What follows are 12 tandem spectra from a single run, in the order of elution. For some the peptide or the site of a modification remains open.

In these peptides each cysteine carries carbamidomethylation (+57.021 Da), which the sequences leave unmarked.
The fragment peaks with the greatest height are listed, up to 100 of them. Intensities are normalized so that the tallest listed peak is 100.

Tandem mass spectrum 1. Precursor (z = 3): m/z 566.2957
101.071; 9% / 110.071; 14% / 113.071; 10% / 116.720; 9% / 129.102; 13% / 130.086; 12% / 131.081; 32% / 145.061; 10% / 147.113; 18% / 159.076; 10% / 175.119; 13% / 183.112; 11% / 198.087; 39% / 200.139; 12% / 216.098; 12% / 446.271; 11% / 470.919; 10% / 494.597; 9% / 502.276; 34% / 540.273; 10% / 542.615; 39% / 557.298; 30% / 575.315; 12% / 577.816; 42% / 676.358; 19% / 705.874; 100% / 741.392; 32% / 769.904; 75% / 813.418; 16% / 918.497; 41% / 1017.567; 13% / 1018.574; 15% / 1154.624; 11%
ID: none found

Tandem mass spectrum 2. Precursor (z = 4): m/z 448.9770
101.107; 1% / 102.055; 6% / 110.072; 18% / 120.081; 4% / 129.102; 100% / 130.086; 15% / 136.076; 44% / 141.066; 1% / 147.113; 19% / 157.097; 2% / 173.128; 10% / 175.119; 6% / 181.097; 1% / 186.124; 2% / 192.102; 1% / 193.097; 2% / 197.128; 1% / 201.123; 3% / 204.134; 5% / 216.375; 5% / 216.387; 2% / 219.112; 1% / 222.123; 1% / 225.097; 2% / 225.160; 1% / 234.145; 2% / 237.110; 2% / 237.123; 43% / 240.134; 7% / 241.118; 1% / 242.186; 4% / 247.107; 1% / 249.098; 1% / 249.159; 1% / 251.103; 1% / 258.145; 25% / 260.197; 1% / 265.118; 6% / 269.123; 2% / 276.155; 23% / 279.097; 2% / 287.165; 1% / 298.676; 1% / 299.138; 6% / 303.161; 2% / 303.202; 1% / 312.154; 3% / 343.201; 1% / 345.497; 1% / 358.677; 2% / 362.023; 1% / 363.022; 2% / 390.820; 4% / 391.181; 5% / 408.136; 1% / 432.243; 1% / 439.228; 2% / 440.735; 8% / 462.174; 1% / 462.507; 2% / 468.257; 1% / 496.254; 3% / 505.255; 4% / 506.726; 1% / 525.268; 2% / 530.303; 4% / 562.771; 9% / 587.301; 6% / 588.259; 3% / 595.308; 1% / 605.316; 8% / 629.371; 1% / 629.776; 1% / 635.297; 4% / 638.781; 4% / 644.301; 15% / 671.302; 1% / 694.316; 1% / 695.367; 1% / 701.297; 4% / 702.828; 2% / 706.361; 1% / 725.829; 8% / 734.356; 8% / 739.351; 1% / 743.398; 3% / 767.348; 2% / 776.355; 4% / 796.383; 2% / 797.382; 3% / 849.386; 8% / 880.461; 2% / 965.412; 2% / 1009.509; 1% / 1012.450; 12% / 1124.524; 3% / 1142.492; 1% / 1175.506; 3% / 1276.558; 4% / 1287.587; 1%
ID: unidentified

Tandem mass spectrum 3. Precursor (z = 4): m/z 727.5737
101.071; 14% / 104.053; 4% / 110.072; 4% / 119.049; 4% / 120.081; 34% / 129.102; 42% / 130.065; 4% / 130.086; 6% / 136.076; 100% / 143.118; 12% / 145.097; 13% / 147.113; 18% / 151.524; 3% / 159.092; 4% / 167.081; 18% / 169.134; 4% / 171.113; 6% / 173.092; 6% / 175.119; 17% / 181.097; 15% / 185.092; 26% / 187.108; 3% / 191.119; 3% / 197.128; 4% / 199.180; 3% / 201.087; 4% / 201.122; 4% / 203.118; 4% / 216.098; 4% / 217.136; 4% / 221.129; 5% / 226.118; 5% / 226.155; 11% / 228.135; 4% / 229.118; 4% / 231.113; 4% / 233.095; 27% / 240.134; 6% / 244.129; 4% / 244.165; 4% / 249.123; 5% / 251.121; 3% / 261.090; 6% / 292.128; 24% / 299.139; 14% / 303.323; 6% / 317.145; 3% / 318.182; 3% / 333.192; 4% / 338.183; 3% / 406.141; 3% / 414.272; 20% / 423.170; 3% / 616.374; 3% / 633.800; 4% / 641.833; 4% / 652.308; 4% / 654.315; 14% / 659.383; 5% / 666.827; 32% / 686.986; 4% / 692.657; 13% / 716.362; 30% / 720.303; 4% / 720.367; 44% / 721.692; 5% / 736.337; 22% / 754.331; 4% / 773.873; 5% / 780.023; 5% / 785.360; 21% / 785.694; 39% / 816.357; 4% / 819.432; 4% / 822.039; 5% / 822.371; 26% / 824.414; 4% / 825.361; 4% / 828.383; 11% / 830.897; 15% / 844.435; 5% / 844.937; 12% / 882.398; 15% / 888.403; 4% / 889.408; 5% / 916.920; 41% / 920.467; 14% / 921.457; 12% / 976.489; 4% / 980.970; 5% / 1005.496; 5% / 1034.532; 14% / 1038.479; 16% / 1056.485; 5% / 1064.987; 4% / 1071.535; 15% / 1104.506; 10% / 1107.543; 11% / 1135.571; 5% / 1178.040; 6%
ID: EMYQFMDKGDNDVCMRPEGTAGVVR via the M+2 peak
Estimated confidence: very likely
Peaks accounted for: Q immonium 101.071; M immonium 104.053; F immonium 120.081; Y immonium 136.076; TA-CO internal 145.097; TA internal 173.092; y1 175.119; AGV internal 228.135; a2 233.095; DK internal 244.129; b2 261.090; YQ internal 292.128; b3-H2O 406.141; MYQ internal 423.170; y18(3+) 654.315; y7 659.383; y12(2+) 666.827; y19(3+) 692.657; y13(2+) 716.362; y20(3+) 736.337; y14(2+) 773.873; y21(3+) 785.360; y21(3+) isotope 785.694; y15(2+) 830.897; y23(3+) 882.398; y16(2+) 888.403; y17(2+) 916.920; y18(2+) 980.970; y19(2+) 1038.479

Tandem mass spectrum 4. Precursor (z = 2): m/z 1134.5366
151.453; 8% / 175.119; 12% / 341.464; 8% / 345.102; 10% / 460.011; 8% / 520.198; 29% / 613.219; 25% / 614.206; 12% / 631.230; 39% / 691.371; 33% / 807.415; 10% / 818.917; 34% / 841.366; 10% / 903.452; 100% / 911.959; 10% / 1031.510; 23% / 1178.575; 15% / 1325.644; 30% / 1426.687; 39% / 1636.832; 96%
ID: N[Deamidated]GGDTGQPITFFQPDSETAKR via the M+1 peak
Estimated confidence: very likely
Peaks accounted for: y1 175.119; b4 345.102; b7-H2O 613.219; b7-NH3 614.206; b7 631.230; y6 691.371; y14(2+) 818.917; b9 841.366; y8 903.452; y9 1031.510; y10 1178.575; y11 1325.644; y12 1426.687; y14 1636.832

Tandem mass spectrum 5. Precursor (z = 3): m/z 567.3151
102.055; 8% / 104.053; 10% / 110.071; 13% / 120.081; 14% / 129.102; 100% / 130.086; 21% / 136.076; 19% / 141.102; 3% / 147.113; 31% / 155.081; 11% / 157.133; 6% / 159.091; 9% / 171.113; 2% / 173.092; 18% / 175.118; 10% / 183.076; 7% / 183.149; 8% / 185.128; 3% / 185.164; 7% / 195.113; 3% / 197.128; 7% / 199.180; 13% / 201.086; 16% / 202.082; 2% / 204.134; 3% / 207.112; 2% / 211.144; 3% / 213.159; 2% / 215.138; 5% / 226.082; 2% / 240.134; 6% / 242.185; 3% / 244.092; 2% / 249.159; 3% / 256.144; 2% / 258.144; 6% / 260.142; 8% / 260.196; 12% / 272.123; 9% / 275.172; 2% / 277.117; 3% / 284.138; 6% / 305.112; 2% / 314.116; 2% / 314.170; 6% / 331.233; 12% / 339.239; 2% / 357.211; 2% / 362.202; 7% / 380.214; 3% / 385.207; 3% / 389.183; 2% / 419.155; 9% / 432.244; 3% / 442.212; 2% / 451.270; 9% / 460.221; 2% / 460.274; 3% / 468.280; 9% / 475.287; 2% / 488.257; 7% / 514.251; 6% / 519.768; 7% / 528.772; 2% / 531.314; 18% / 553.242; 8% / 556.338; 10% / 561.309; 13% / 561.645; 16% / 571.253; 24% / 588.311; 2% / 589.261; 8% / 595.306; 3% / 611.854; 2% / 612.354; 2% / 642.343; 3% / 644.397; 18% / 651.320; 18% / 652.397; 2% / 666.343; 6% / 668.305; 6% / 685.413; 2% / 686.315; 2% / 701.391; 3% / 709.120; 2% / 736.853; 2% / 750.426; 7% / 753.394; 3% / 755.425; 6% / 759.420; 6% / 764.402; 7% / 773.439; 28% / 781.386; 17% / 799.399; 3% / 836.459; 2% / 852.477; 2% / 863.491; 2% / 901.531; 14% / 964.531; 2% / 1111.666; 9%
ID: EAMKEPIKEIGE[Methyl]ALK
Estimated confidence: likely
Peaks accounted for: a1 102.055; M immonium 104.053; y1-H2O 129.102; y1-NH3 130.086; y1 147.113; AL-CO internal 157.133; IG internal 171.113; a2 173.092; b2-H2O 183.076; PI-CO internal 183.149; AL internal 185.128; b2 201.086; PI internal 211.144; KE-H2O internal 240.134; y2-H2O 242.185; KE internal 258.144; MK internal 260.142; y2 260.196; GE[Methyl]A internal 272.123; b3-H2O 314.116; IGE[Methyl] internal 314.170; y3 331.233; PIK internal 339.239; IGE[Methyl]A internal 385.207; MKE internal 389.183; b4-H2O 442.212; y8(2+) 451.270; b4 460.221; KEPI internal 468.280; b9-H2O(2+) 519.768; b9(2+) 528.772; y5 531.314; y10(2+) 556.338; parent-H2O(3+) 561.309; parent-H2O(3+) isotope 561.645; b5-H2O 571.253; b5 589.261; y11-H2O(2+) 611.854; y11-H2O(2+) isotope 612.354; y6 644.397; b6-H2O 668.305; b6 686.315; y13(2+) 750.426; y7-H2O 755.425; y7 773.439; b7-H2O 781.386; b7 799.399; y8 901.531; y10 1111.666

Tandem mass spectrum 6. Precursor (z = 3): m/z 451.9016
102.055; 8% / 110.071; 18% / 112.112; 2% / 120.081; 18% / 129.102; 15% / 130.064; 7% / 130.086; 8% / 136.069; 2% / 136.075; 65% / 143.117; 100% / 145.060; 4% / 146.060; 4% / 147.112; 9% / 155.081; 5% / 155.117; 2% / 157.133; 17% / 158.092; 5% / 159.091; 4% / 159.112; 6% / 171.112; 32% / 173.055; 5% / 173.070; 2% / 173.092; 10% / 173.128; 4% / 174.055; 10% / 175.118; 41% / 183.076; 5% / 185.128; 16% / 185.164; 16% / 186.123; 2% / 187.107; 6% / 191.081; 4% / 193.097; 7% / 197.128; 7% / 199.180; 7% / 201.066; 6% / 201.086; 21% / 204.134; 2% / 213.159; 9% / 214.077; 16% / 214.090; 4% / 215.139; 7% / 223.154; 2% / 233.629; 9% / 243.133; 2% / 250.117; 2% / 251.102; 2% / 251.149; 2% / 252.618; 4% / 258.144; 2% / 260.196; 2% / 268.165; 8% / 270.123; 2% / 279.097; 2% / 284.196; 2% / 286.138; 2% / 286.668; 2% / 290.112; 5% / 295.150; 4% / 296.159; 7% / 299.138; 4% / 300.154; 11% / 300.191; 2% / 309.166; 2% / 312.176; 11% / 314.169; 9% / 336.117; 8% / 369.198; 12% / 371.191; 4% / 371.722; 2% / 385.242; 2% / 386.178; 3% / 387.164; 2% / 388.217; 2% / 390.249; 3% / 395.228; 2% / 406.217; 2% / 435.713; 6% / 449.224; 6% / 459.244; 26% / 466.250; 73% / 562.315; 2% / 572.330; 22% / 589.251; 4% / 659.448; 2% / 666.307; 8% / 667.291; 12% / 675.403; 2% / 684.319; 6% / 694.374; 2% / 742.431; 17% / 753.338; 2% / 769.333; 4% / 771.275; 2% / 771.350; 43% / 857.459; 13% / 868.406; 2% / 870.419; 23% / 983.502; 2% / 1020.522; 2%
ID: GLEAIVSW[Dioxidation]PGHR
Estimated confidence: very likely
Peaks accounted for: E immonium 102.055; H immonium 110.071; a2 143.117; PG internal 155.081; AI-CO internal 157.133; y1-NH3 158.092; W immonium 159.091; VS-CO internal 159.112; b2 171.112; EA-CO internal 173.092; y1 175.118; EA-H2O internal 183.076; AI internal 185.128; IV-CO internal 185.164; VS internal 187.107; EA internal 201.086; IV internal 213.159; LE-CO internal 215.139; y4(2+) 233.629; LE internal 243.133; AIV internal 284.196; y2-NH3 295.150; LEA-H2O internal 296.159; b3 300.154; IVS internal 300.191; y2 312.176; LEA internal 314.169; y3 369.198; b4 371.191; y6(2+) 386.178; y7(2+) 435.713; y4-NH3 449.224; y4 466.250; y5-NH3 667.291; y5 684.319; y6-H2O 753.338; y6 771.350; y7 870.419; y8 983.502

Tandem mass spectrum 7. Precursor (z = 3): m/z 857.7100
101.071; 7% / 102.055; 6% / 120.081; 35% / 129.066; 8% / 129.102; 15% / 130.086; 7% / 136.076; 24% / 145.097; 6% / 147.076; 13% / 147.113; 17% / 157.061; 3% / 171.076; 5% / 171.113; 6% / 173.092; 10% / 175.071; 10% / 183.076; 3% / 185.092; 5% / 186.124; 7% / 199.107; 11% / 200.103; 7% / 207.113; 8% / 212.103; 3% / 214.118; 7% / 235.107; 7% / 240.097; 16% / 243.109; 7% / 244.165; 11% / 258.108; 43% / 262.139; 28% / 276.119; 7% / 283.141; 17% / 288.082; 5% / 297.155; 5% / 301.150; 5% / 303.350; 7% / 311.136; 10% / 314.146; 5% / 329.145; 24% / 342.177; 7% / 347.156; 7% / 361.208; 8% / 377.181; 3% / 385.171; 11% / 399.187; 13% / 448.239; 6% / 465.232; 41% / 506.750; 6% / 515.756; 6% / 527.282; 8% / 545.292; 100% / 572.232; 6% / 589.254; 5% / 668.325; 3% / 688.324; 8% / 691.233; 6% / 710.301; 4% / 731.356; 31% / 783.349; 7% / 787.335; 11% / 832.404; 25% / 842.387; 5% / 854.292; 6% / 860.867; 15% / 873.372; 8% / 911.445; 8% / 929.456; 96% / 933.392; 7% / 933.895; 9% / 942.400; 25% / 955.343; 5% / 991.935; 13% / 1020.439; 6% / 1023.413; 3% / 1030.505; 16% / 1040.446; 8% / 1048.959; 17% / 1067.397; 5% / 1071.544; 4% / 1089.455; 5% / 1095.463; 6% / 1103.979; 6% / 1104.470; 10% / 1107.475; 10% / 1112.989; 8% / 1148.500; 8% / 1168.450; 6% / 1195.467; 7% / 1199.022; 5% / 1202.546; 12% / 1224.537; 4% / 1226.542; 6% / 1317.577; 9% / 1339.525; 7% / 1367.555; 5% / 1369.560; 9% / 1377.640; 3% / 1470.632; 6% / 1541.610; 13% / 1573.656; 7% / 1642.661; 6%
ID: unassigned

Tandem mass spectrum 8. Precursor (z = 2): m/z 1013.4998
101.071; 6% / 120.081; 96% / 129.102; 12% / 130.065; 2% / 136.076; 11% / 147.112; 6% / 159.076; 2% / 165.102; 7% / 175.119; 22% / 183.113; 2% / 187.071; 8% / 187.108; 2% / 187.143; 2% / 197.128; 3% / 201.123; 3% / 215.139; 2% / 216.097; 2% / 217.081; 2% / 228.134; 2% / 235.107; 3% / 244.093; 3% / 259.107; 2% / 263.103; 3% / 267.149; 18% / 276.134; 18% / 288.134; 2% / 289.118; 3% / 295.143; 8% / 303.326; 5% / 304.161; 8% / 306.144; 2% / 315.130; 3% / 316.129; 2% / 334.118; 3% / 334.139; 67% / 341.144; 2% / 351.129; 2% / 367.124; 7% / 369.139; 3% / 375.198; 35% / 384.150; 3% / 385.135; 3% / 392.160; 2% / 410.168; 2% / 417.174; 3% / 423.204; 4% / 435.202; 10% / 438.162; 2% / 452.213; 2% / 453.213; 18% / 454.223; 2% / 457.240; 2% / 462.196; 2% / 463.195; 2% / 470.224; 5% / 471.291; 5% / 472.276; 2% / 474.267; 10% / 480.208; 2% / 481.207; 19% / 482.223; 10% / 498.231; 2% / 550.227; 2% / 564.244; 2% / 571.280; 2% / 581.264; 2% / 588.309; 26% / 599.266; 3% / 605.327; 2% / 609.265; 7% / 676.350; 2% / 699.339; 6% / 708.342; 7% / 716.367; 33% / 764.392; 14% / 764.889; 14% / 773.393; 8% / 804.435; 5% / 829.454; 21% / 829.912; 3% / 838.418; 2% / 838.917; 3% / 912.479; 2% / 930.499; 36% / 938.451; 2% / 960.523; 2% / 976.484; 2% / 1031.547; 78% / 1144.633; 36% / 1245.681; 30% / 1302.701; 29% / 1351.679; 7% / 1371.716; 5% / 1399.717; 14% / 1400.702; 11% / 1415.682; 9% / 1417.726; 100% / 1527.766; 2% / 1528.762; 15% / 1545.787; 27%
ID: unknown

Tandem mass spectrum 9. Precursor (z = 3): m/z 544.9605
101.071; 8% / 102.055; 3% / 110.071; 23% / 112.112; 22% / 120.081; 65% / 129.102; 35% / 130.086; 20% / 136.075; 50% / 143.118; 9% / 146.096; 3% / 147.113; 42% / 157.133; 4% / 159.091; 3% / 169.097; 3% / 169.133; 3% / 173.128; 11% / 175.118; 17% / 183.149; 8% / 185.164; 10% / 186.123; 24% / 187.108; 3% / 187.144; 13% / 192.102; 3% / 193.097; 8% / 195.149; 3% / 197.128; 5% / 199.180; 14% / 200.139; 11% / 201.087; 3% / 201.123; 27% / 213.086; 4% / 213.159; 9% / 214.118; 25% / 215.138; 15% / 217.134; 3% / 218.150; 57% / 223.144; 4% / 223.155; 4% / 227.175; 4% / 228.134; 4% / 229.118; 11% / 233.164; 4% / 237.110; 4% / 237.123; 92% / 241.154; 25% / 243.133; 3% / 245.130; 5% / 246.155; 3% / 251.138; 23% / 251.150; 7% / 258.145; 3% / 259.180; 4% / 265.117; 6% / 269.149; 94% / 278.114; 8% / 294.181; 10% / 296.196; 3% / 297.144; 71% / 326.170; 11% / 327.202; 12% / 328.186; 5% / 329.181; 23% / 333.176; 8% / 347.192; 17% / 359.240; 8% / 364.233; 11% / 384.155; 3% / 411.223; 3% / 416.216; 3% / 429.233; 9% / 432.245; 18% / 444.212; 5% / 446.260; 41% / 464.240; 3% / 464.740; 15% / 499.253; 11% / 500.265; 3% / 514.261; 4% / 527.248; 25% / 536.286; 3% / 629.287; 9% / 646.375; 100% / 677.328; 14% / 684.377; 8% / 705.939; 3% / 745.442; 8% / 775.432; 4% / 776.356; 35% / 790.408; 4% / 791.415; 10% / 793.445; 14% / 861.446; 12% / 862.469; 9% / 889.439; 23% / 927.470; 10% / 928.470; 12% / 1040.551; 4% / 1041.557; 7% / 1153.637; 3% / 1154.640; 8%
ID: TYNVLLHIYGYFK via the M+2 peak
Estimated confidence: very likely
Peaks accounted for: H immonium 110.071; F immonium 120.081; y1-H2O 129.102; y1-NH3 130.086; Y immonium 136.075; y1 147.113; a2 237.123; b2 265.117; y2 294.181; NVL internal 327.202; LLH internal 364.233; YGY internal 384.155; y7(2+) 464.240; y7(2+) isotope 464.740; y4 514.261; y5 677.328; y6 790.408; y6 isotope 791.415; y7 927.470; y7 isotope 928.470; y8 1040.551; y8 isotope 1041.557; y9 1153.637; y9 isotope 1154.640

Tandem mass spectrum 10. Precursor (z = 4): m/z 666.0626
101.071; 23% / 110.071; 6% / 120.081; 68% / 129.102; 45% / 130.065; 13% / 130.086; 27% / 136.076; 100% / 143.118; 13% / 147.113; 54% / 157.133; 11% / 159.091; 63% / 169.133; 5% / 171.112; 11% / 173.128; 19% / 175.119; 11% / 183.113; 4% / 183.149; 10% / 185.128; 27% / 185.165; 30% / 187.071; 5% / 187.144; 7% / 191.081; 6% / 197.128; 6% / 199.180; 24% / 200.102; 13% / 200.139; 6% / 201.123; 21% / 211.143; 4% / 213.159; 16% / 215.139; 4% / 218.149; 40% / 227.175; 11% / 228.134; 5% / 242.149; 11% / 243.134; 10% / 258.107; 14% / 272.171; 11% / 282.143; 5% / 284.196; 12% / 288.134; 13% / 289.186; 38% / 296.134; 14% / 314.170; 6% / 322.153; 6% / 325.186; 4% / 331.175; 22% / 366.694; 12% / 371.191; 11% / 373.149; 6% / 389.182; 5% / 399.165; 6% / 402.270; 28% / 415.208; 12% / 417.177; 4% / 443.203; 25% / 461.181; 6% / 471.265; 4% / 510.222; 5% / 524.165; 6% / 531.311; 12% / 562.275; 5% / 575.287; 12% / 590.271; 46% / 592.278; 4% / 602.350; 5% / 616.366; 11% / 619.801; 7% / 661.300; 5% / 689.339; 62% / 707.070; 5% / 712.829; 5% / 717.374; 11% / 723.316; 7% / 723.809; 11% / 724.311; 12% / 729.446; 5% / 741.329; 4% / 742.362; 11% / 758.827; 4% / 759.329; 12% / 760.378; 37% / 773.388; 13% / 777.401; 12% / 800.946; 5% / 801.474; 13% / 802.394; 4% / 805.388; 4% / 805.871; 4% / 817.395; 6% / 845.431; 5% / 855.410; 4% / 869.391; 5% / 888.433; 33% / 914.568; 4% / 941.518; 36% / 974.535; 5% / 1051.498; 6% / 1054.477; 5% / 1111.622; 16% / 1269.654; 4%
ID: ASHFFVAQYWADALANGADAELAAK with an aluminium ion in place of three protons (+23.958 Da) (unlocalised)
Estimated confidence: very likely
Peaks accounted for: Q immonium 101.071; H immonium 110.071; F immonium 120.081; y1-H2O 129.102; y1-NH3 130.086; Y immonium 136.076; VA-CO internal 143.118; y1 147.113; AL-CO internal 157.133; W immonium 159.091; VA internal 171.112; AL internal 185.128; AD internal 187.071; AQ internal 200.102; y2-H2O 200.139; y2-NH3 201.123; EL-CO internal 215.139; y2 218.149; EL internal 243.134; ADA internal 258.107; y3 289.186; b3 296.134; AEL internal 314.170; ADAL internal 371.191; WAD internal 373.149; y4 402.270; a4 415.208; b4 443.203; y5 531.311; a5 562.275; b5 590.271; y22(4+) 592.278; y6 602.350; y13(2+) 619.801; b6 689.339; y15(2+) 712.829; y7-NH3 724.311; y7 741.329; b7-H2O 742.362; b7 760.378; y16(2+) 805.871; y9 869.391; b8 888.433; b9 1051.498; y11 1054.477

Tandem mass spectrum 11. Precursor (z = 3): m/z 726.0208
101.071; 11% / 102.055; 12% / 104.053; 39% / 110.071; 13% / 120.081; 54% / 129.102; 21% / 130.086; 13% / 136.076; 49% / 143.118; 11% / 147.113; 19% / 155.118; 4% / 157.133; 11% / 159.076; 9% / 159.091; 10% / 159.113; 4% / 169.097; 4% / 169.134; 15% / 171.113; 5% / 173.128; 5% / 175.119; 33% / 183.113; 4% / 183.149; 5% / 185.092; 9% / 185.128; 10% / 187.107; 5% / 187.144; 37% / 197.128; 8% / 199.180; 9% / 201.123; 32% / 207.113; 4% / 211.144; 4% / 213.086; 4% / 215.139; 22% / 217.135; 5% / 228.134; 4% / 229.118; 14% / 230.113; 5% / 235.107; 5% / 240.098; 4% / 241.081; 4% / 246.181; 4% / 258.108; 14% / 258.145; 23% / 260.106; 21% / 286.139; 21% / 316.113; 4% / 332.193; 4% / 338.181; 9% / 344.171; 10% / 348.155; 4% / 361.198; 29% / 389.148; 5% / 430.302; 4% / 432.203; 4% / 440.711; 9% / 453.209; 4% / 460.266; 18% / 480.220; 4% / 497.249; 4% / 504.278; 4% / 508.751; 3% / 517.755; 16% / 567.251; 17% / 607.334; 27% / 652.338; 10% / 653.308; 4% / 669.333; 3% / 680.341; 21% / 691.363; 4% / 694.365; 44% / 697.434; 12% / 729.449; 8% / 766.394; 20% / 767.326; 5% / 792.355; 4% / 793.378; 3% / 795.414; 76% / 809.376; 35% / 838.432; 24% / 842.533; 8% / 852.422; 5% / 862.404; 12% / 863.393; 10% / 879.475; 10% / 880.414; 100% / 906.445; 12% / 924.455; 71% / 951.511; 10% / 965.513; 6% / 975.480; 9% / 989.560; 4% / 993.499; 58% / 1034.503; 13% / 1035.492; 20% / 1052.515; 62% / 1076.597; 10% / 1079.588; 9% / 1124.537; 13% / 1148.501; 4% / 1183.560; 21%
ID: ALHEN[Deamidated]VVDLMEETSFVWR
Estimated confidence: likely
Alternative assignments: ALHENVVDLMEETSFVWR via the M+1 peak (long shot)
Peaks accounted for, assuming the first: E immonium 102.055; M immonium 104.053; H immonium 110.071; F immonium 120.081; a2 157.133; W immonium 159.091; y1 175.119; b2 185.128; y2-NH3 344.171; y2 361.198; y3 460.266; y4 607.334; y5 694.365; y6 795.414; y7-H2O 906.445; y7 924.455; b9-NH3 975.480; y8-H2O 1035.492

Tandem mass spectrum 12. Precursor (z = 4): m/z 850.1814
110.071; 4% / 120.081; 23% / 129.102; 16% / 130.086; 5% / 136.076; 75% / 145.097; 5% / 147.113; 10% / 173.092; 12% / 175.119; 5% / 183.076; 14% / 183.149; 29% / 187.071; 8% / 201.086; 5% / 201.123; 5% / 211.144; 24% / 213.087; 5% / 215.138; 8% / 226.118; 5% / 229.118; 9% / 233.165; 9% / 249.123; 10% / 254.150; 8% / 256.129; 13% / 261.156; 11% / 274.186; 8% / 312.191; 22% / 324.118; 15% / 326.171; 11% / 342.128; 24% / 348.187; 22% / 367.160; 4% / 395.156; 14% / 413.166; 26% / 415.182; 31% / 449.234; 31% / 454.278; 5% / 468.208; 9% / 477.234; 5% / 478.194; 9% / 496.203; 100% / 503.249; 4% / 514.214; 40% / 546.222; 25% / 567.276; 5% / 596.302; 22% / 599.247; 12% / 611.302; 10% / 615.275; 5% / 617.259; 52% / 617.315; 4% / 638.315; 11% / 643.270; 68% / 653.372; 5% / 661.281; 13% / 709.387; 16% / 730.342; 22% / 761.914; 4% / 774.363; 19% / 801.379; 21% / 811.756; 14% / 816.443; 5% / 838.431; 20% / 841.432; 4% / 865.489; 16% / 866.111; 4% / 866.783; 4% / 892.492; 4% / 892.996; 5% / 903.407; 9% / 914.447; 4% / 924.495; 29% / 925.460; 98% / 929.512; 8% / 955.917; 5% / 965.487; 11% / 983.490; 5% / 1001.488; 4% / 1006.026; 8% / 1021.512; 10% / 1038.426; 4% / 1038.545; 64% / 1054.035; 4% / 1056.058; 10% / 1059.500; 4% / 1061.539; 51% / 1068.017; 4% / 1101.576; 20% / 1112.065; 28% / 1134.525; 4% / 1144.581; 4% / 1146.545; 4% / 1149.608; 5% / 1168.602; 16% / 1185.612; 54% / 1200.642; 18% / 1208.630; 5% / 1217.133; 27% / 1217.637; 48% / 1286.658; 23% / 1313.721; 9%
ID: not identified

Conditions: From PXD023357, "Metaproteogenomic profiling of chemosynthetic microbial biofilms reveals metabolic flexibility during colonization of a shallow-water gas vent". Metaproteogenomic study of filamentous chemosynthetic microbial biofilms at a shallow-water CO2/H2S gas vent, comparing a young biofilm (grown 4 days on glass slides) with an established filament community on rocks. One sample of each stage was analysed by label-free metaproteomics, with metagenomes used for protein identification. The sample: organism: microbial mat metagenome (Epsilon- and Gammaproteobacteria); material: filamentous microbial biofilm; setting: shallow-water marine gas vent, about 3 m depth; extract: total protein, Laemmli buffer and urea, in-gel trypsin digest; method: label-free nanoLC-MS/MS, C18, Q Exactive HF, data-dependent acquisition. Cleavage enzyme: trypsin.